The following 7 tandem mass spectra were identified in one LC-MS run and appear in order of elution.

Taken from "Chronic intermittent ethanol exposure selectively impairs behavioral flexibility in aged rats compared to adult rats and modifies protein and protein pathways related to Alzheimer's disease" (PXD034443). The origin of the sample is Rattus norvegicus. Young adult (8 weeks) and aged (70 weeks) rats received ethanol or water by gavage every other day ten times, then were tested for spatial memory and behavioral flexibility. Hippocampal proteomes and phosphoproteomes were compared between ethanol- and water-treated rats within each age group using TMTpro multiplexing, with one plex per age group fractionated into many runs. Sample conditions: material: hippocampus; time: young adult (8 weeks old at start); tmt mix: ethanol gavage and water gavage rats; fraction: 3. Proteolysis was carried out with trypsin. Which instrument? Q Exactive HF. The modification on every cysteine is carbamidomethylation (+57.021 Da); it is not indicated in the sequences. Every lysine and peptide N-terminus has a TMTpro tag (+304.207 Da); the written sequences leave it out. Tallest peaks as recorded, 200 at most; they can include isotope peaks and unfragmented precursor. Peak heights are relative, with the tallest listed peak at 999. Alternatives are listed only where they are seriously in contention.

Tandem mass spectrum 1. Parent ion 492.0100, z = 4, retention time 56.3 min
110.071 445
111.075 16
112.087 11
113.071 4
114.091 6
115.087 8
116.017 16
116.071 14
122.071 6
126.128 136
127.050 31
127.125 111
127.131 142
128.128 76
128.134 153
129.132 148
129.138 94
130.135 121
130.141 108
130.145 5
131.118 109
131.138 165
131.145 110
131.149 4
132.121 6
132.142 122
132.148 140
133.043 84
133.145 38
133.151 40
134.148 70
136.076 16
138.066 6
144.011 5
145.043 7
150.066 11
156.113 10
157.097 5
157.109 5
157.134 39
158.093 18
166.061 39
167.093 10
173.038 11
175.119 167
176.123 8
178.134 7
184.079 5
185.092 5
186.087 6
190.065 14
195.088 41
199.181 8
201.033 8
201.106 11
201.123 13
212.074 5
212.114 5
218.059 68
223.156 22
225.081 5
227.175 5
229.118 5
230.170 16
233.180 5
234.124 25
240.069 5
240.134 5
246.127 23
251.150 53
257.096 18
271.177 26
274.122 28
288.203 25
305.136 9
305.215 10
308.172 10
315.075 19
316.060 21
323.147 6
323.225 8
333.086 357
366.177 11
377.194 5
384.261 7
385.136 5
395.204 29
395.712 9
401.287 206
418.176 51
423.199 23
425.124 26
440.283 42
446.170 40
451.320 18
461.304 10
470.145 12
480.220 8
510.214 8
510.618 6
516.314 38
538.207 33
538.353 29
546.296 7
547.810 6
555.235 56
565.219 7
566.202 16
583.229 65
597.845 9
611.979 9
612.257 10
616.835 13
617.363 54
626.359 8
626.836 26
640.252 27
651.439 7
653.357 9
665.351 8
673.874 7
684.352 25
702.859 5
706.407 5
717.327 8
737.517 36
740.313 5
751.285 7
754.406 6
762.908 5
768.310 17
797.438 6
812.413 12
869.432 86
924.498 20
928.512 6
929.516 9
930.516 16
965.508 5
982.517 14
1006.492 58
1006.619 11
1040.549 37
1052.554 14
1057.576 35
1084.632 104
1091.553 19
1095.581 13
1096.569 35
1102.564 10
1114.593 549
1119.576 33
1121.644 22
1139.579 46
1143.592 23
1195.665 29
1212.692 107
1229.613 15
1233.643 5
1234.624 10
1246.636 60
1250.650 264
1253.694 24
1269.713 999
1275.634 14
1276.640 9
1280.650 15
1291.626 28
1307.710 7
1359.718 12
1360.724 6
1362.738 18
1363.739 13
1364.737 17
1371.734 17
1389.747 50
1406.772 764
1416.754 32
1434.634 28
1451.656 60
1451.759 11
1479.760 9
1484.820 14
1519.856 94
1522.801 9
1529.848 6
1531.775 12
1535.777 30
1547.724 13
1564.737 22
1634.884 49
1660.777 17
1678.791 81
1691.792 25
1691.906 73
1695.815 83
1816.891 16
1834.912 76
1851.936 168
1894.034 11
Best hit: ICGDIHGQYTDLLR
Conf.: 0.90
Calculated monoisotopic mass: 1964.0110 Da
Bonds covered: 8 of 13
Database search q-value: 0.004
Order not fixed by the main ion series: C2-I5, G7-Y9
Peak annotations: imm H (110.071); imm H isotope (111.075); imm R-NH3 (112.087); tag reporter (126.128); tag reporter (127.125); tag reporter (127.131); tag reporter (128.128); tag reporter (128.134); tag reporter (129.132); tag reporter (129.138); tag reporter (130.135); tag reporter (130.141); tag reporter (130.145); tag reporter (131.138); tag reporter (131.145); tag reporter (131.149); tag reporter (132.142); tag reporter (132.148); imm C(cam) (133.043); tag reporter (133.145); tag reporter (133.151); tag reporter (134.148); imm Y (136.076); y1-H2O+ (157.109); y1-NH3+ (158.093); y1+ (175.119); y1+ isotope (176.123); y2-NH3+ (271.177); y2+ (288.203); tag ion (305.215); y3-NH3+ (384.261); y3+ (401.287); y4+ (516.314); y5+ (617.363); y8+ (965.508); b6-H2O+ (982.517); y9+ (1102.564); y13+ (1547.724); b11+ (1564.737)

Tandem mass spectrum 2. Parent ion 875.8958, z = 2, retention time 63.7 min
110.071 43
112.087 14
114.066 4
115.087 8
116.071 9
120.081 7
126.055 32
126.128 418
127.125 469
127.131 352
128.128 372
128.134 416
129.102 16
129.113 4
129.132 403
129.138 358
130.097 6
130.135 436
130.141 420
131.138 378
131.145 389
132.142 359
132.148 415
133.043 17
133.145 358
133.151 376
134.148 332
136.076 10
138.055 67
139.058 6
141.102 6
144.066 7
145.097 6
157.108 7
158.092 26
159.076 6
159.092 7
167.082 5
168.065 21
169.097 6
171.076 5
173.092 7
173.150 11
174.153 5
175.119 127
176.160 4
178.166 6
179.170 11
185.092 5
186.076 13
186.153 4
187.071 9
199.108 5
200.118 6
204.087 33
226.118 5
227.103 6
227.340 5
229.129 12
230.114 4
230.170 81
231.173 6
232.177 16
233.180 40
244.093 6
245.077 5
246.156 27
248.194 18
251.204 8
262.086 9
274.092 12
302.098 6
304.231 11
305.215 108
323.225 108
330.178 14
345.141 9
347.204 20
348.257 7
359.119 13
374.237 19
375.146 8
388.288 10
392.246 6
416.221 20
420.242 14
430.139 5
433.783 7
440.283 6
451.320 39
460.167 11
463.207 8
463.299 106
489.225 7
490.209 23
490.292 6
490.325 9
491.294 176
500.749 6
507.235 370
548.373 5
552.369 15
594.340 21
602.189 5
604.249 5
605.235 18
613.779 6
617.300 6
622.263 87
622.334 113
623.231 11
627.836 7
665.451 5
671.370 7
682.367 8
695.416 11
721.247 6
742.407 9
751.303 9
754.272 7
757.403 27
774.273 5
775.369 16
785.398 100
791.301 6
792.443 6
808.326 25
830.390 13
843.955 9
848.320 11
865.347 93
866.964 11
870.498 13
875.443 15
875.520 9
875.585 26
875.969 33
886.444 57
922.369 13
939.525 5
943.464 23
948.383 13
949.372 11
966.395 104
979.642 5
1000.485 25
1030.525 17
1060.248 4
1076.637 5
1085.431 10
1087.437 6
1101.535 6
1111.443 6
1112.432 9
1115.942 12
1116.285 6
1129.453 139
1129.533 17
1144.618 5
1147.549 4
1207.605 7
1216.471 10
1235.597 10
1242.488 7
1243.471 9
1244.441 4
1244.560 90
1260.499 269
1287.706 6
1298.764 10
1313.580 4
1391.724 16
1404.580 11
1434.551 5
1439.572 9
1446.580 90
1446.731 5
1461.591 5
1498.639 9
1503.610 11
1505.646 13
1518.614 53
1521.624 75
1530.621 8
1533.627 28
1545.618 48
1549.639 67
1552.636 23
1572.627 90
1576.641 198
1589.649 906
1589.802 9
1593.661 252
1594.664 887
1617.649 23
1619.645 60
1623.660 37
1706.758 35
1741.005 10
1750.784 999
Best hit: WMYTGGEDCTAR
Conf.: 0.99
Calculated monoisotopic mass: 1749.7775 Da
Bonds covered: 11 of 11
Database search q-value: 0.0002
Order not fixed by the main ion series: none
Peak annotations: imm R-NH3 (112.087); tag reporter (126.128); tag reporter (127.125); tag reporter (127.131); tag reporter (128.128); tag reporter (128.134); imm R (129.113); tag reporter (129.132); tag reporter (129.138); tag reporter (130.135); tag reporter (130.141); tag reporter (131.138); tag reporter (131.145); tag reporter (132.142); tag reporter (132.148); imm C(cam) (133.043); tag reporter (133.145); tag reporter (133.151); tag reporter (134.148); imm Y (136.076); y1-H2O+ (157.108); y1-NH3+ (158.092); imm W (159.092); y1+ (175.119); y2-NH3+ (229.129); internal GGE (244.093); y2+ (246.156); internal GED (302.098); tag ion (305.215); y3-NH3+ (330.178); internal TGGE (345.141); y3+ (347.204); internal GGED (359.119); a1+ (463.299); y4-H2O+ (489.225); y4-NH3+ (490.209); b1+ (491.294); y4+ (507.235); a2+ (594.340); y5-H2O+ (604.249); y5-NH3+ (605.235); y5+ (622.263); b2+ (622.334); y6+ (751.303); a3+ (757.403); b3+ (785.398); y7-NH3+ (791.301); y7+ (808.326); y8-NH3+ (848.320); y8+ (865.347); b4+ (886.444); b5+ (943.464); y9-H2O+ (948.383); y9-NH3+ (949.372); y9+ (966.395); b6+ (1000.485); a7+ (1101.535); y10-H2O+ (1111.443); y10-NH3+ (1112.432); y10+ (1129.453); b7+ (1129.533); y11-H2O+ (1242.488); y11-NH3+ (1243.471); b8+ (1244.560); y11+ (1260.499); b9+ (1404.580); b10+ (1505.646); p+ (1750.784)

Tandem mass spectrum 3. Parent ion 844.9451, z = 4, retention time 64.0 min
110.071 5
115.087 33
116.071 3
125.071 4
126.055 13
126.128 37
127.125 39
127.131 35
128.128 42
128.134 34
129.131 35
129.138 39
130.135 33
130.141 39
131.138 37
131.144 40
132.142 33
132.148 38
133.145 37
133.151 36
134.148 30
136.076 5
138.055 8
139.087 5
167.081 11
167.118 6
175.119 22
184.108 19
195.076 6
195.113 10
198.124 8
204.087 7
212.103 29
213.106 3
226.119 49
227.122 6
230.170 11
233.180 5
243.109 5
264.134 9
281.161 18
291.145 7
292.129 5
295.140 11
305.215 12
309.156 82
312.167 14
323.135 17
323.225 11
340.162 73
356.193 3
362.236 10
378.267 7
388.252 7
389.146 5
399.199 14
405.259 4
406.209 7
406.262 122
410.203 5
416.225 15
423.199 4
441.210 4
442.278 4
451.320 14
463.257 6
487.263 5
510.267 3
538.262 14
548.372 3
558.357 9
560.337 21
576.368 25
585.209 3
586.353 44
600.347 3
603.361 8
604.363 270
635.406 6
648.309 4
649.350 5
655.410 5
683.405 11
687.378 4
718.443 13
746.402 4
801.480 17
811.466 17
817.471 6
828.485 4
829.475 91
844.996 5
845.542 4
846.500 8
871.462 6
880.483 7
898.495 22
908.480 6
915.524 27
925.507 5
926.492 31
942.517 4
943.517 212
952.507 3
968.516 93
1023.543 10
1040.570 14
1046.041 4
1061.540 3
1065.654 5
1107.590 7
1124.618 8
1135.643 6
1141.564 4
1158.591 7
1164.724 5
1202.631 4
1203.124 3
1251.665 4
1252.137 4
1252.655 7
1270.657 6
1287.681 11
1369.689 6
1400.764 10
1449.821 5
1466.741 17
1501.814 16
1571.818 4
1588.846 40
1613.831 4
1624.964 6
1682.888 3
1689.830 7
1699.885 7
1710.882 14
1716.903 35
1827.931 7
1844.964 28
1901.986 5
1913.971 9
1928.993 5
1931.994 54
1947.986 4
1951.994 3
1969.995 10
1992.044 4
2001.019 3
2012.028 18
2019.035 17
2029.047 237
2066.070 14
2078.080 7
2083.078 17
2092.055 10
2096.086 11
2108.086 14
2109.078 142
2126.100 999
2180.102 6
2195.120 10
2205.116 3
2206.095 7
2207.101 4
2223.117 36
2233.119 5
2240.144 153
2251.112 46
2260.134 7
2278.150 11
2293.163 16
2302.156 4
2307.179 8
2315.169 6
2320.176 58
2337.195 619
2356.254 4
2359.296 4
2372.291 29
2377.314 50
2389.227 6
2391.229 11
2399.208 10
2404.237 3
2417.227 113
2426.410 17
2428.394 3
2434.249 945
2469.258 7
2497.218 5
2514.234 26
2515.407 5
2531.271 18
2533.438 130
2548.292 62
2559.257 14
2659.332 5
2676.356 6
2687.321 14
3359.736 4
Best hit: TPTPQNPPNPPSQQSTLYRPPSSLAPGSR
Conf.: 0.99
Calculated monoisotopic mass: 3375.7496 Da
Bonds covered: 24 of 28
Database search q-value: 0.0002
Order not fixed by the main ion series: P2-T3, P21-S22, P26-S28
Peak annotations: tag reporter (126.128); tag reporter (127.125); tag reporter (127.131); tag reporter (128.128); tag reporter (128.134); tag reporter (129.131); tag reporter (129.138); tag reporter (130.135); tag reporter (130.141); tag reporter (131.138); tag reporter (131.144); tag reporter (132.142); tag reporter (132.148); tag reporter (133.145); tag reporter (133.151); tag reporter (134.148); imm Y (136.076); internal PP-CO (167.118); y1+ (175.119); internal NP-CO (184.108); internal PP (195.113); internal PQ-CO (198.124); internal NP (212.103); internal NP isotope (213.106); internal PQ (226.119); internal PQ isotope (227.122); internal QN (243.109); tag ion (305.215); internal NPP (309.156); internal PQN (340.162); a1+ (378.267); y4-NH3+ (399.199); internal PPNP (406.209); b1+ (406.262); internal PPSQ (410.203); y4+ (416.225); internal NPPN (423.199); internal TPQN (441.210); y5+ (487.263); internal PTPQN (538.262); a3+ (576.368); b3-H2O+ (586.353); y6+ (600.347); b3+ (604.363); internal PQNPPN (648.309); b4-H2O+ (683.405); y7+ (687.378); a5+ (801.480); b5-H2O+ (811.466); b5+ (829.475); y9+ (871.462); a6+ (915.524); b6-H2O+ (925.507); b6-NH3+ (926.492); b6+ (943.517); y10+ (968.516); b7-NH3+ (1023.543); b7+ (1040.570); y11-NH3+ (1107.590); y11+ (1124.618); b9+ (1251.665); y12-NH3+ (1270.657); y12+ (1287.681); y13+ (1400.764); y14+ (1501.814); y15-NH3+ (1571.818); y15+ (1588.846); y16-NH3+ (1699.885); y16+ (1716.903); y17-NH3+ (1827.931); y17+ (1844.964); y18-H2O+ (1913.971); y18+ (1931.994); y19-NH3+ (2012.028); y19+ (2029.047); y20-H2O+ (2108.086); y20-NH3+ (2109.078); y20+ (2126.100); y21-NH3+ (2223.117); y21+ (2240.144); y22-NH3+ (2320.176); y22+ (2337.195); b19-H2O+ (2391.229); y23-NH3+ (2417.227); y23+ (2434.249); y24-NH3+ (2531.271); y24+ (2548.292); y25-NH3+ (2659.332); y25+ (2676.356)

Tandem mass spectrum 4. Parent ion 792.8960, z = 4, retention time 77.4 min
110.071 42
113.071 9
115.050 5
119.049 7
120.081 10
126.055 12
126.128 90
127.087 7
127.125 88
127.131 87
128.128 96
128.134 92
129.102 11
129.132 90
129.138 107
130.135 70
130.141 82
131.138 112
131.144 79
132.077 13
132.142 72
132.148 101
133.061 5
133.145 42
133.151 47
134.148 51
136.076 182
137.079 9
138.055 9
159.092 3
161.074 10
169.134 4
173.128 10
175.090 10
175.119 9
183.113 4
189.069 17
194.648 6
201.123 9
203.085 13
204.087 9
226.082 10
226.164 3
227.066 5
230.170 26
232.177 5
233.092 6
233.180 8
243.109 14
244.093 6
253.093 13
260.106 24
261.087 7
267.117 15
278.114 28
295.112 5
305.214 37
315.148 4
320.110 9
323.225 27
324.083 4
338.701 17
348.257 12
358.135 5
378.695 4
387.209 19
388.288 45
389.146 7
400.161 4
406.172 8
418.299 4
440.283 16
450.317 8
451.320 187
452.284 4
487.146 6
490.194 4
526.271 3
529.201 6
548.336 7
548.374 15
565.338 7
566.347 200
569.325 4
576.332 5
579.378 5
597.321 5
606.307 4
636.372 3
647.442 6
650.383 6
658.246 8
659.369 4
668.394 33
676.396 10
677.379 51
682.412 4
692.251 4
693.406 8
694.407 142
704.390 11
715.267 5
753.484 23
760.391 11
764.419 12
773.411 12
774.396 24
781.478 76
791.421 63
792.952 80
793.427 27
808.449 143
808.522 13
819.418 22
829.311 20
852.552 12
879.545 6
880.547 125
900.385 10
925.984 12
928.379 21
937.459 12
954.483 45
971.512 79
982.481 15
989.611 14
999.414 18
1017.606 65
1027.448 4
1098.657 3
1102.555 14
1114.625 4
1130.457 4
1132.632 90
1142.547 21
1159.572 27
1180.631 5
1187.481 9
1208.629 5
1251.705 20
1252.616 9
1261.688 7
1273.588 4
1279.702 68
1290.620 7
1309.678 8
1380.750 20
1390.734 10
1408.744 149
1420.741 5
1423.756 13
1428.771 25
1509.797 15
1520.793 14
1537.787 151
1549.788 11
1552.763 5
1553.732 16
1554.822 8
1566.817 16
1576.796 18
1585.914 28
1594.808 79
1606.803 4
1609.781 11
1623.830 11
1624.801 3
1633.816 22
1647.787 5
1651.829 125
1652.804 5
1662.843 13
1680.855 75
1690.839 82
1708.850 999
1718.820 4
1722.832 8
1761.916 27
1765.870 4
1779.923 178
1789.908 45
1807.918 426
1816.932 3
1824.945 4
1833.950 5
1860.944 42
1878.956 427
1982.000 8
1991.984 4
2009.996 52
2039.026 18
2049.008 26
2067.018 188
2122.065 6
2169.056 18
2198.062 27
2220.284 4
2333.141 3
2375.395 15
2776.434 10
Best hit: VTYLVHDFEEGGGVAMGMYNQDK
Conf.: 0.99
Calculated monoisotopic mass: 3167.5553 Da
Bonds covered: 20 of 22
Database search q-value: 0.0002
Order not fixed by the main ion series: V1-Y3
Peak annotations: imm H (110.071); internal GG (115.050); imm F (120.081); tag reporter (126.128); tag reporter (127.125); tag reporter (127.131); tag reporter (128.128); tag reporter (128.134); tag reporter (129.132); tag reporter (129.138); tag reporter (130.135); tag reporter (130.141); tag reporter (131.138); tag reporter (131.144); tag reporter (132.142); tag reporter (132.148); tag reporter (133.145); tag reporter (133.151); tag reporter (134.148); imm Y (136.076); imm Y isotope (137.079); internal MG-CO (161.074); internal AM-CO (175.090); internal MG (189.069); internal AM (203.085); y1++ (226.164); internal NQ (243.109); internal QD (244.093); internal HD (253.093); internal AMG (260.106); internal MY-CO (267.117); internal YN (278.114); internal MY (295.112); tag ion (305.214); internal MGM (320.110); y3-H2O++ (338.701); internal NQD (358.135); internal HDF (400.161); internal YNQ (406.172); y1+ (451.320); internal HDFE (529.201); y2-H2O+ (548.336); y2+ (566.347); b3-H2O+ (650.383); b3+ (668.394); y3-H2O+ (676.396); y3-NH3+ (677.379); y3+ (694.407); a4+ (753.484); b10-H2O++ (760.391); b4+ (781.478); y4+ (808.449); a5+ (852.552); b5+ (880.547); y5-NH3+ (954.483); y5+ (971.512); a6+ (989.611); b6+ (1017.606); y6+ (1102.555); b7-H2O+ (1114.625); b7+ (1132.632); y7-NH3+ (1142.547); y7+ (1159.572); a8+ (1251.705); b8-H2O+ (1261.688); y8-NH3+ (1273.588); b8+ (1279.702); y8+ (1290.620); a9+ (1380.750); b9-H2O+ (1390.734); b9+ (1408.744); a10+ (1509.797); b10+ (1537.787); a11+ (1566.817); b11-H2O+ (1576.796); b11+ (1594.808); a12+ (1623.830); b12-H2O+ (1633.816); b12+ (1651.829); a13+ (1680.855); b13-H2O+ (1690.839); b13+ (1708.850); a14+ (1779.923); b14-H2O+ (1789.908); b14+ (1807.918); b15-H2O+ (1860.944); b15+ (1878.956); a16+ (1982.000); b16-H2O+ (1991.984); b16+ (2009.996); a17+ (2039.026); b17-H2O+ (2049.008); b17+ (2067.018); b18+ (2198.062)

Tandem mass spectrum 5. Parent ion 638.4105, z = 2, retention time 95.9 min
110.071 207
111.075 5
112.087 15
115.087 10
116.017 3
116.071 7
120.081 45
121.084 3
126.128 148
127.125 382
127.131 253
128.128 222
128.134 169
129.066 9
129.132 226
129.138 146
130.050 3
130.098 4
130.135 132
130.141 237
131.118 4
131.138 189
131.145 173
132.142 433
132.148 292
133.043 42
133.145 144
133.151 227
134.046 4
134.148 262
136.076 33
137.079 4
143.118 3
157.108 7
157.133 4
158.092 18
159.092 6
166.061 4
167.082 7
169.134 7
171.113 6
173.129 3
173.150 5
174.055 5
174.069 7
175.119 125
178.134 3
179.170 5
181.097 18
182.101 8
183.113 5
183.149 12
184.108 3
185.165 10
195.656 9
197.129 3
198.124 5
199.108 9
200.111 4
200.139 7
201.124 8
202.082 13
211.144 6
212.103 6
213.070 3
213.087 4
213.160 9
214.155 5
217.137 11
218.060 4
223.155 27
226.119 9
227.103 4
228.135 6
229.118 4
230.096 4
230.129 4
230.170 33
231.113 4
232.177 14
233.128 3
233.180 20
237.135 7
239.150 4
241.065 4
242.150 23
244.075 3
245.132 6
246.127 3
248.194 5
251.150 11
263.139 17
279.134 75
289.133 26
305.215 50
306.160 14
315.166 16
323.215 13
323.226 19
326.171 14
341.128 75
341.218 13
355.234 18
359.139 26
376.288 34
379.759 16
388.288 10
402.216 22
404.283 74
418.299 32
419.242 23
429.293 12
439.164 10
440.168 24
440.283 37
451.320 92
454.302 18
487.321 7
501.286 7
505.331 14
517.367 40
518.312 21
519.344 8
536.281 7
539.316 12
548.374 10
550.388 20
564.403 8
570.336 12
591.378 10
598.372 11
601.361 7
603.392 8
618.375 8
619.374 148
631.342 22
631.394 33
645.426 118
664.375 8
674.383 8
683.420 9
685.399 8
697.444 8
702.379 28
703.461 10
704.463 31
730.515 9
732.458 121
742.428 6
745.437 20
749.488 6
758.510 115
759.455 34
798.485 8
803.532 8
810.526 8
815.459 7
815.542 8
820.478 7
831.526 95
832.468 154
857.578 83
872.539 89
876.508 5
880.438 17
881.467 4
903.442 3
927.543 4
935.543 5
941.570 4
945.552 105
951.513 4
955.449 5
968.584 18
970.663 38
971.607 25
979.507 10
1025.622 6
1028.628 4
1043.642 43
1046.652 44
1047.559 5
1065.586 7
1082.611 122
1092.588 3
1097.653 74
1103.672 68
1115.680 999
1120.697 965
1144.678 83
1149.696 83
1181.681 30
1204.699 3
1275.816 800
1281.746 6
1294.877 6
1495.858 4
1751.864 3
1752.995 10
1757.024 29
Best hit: VIQIVLMR
Conf.: 0.90
Calculated monoisotopic mass: 1274.8069 Da
Bonds covered: 7 of 7
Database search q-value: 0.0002
Order not fixed by the main ion series: none
Peak annotations: imm R-NH3 (112.087); tag reporter (126.128); tag reporter (127.125); tag reporter (127.131); tag reporter (128.128); tag reporter (128.134); tag reporter (129.132); tag reporter (129.138); tag reporter (130.135); tag reporter (130.141); tag reporter (131.138); tag reporter (131.145); tag reporter (132.142); tag reporter (132.148); tag reporter (133.145); tag reporter (133.151); tag reporter (134.148); y1-H2O+ (157.108); y1-NH3+ (158.092); y1+ (175.119); y2-NH3+ (289.133); tag ion (305.215); y2+ (306.160); a1+ (376.288); y3-NH3+ (402.216); b1+ (404.283); y3+ (419.242); y4-NH3+ (501.286); b2+ (517.367); y4+ (518.312); y5+ (631.394); b3+ (645.426); a4+ (730.515); y6-NH3+ (742.428); b4+ (758.510); y6+ (759.455); b5+ (857.578); y7+ (872.539); b6+ (970.663); p+ (1275.816)

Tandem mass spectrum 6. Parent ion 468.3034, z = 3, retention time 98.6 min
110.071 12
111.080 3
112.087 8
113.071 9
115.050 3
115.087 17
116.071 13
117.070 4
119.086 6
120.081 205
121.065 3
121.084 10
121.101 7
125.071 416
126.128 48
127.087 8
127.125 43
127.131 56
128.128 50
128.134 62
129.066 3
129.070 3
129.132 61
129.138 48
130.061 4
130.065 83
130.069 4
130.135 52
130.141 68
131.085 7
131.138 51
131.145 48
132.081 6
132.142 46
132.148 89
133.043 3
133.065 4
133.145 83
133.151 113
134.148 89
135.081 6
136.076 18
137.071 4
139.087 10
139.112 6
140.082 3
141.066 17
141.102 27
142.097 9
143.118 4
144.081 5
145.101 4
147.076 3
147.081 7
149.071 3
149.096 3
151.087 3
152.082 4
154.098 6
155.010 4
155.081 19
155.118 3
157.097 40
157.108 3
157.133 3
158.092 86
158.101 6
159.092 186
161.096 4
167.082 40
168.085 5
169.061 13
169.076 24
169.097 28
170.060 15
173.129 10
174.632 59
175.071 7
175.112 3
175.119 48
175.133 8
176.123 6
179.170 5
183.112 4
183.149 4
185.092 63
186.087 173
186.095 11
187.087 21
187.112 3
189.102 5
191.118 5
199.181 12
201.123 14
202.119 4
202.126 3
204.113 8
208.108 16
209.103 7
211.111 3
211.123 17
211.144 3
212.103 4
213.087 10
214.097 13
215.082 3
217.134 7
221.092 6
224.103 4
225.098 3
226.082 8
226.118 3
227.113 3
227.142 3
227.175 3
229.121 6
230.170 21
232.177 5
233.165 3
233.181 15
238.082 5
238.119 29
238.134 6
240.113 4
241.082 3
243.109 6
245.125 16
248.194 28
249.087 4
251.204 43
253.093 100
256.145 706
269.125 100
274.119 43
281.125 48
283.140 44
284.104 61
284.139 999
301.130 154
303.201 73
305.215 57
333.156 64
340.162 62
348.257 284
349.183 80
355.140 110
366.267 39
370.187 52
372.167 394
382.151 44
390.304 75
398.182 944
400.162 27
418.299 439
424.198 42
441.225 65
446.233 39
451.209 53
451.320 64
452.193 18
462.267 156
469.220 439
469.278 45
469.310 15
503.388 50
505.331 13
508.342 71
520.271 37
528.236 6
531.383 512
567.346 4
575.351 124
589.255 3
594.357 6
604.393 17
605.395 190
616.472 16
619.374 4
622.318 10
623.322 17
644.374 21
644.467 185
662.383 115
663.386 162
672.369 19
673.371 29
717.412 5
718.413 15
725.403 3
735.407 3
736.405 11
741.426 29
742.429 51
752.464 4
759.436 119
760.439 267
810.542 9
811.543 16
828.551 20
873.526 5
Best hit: LILPSIISSR
Conf.: 0.99
Calculated monoisotopic mass: 1401.8880 Da
Bonds covered: 8 of 9
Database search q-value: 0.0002
Order not fixed by the main ion series: none
Peak annotations: imm R-NH3 (112.087); tag reporter (126.128); tag reporter (127.125); tag reporter (127.131); tag reporter (128.128); tag reporter (128.134); tag reporter (129.132); tag reporter (129.138); tag reporter (130.135); tag reporter (130.141); tag reporter (131.138); tag reporter (131.145); tag reporter (132.142); tag reporter (132.148); tag reporter (133.145); tag reporter (133.151); tag reporter (134.148); y1-H2O+ (157.108); y1-NH3+ (158.092); y1+ (175.119); y1+ isotope (176.123); y2-NH3+ (245.125); tag ion (305.215); y3+ (349.183); a1+ (390.304); b1+ (418.299); y4+ (462.267); a2+ (503.388); b2+ (531.383); y5+ (575.351); a3+ (616.472); y6-H2O+ (644.374); b3+ (644.467); y6+ (662.383); y7-H2O+ (741.426); y7+ (759.436); b5-H2O+ (810.542); b5+ (828.551)

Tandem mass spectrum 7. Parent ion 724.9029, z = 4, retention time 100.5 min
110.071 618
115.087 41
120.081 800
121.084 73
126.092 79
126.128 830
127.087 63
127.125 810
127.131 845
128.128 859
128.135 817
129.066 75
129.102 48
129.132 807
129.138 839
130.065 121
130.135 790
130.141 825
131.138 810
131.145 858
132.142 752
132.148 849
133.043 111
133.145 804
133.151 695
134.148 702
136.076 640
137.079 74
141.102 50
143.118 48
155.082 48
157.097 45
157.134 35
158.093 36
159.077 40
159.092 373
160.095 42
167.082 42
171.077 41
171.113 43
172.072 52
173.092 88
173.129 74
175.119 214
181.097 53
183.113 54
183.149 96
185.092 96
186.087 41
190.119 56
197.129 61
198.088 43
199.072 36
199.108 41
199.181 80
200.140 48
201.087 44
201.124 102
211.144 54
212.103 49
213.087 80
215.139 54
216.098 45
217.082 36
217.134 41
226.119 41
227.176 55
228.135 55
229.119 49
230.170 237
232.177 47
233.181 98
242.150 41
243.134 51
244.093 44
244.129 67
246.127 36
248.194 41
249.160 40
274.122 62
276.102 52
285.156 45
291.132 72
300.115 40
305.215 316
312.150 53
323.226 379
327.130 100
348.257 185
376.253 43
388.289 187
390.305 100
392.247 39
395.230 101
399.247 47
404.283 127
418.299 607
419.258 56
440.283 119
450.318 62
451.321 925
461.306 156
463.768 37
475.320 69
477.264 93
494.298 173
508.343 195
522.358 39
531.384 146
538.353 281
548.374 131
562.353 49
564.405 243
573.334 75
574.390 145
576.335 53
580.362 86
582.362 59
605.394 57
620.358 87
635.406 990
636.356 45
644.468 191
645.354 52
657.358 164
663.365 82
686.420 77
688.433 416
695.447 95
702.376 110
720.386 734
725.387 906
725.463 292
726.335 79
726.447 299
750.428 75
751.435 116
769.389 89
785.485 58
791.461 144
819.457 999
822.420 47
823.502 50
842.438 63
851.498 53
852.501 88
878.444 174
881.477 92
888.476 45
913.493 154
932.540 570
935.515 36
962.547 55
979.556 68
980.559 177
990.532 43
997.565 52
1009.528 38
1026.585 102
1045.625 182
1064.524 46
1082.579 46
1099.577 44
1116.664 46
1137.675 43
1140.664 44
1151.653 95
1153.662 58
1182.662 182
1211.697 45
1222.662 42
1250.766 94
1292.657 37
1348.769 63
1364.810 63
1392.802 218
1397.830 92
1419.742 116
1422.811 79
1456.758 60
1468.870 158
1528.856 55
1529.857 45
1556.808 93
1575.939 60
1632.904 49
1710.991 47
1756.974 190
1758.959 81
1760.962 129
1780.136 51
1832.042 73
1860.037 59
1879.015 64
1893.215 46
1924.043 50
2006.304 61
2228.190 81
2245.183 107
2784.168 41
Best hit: GDVSGVLIAGGENGNIILYDPSK
Conf.: 0.99
Calculated monoisotopic mass: 2895.5839 Da
Bonds covered: 14 of 22
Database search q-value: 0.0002
Order not fixed by the main ion series: G1-D2, G10-I17
Peak annotations: tag reporter (126.128); tag reporter (127.125); tag reporter (127.131); tag reporter (128.128); tag reporter (128.135); tag reporter (129.132); tag reporter (129.138); tag reporter (130.135); tag reporter (130.141); tag reporter (131.138); tag reporter (131.145); tag reporter (132.142); tag reporter (132.148); tag reporter (133.145); tag reporter (133.151); tag reporter (134.148); imm Y (136.076); imm Y isotope (137.079); internal AGG (186.087); internal VSG-H2O (226.119); internal IAG (242.150); internal GGE (244.093); internal VSG (244.129); internal GNI (285.156); tag ion (305.215); y1+ (451.321); b2+ (477.264); y2+ (538.353); b3+ (576.335); y3+ (635.406); b4-H2O+ (645.354); b4+ (663.365); b5-H2O+ (702.376); b5+ (720.386); y4+ (750.428); a6+ (791.461); b6+ (819.457); y5+ (913.493); b7+ (932.540); y6+ (1026.585); b8+ (1045.625); b9+ (1116.664); b13-NH3+ (1456.758); b20-NH3+ (2245.183)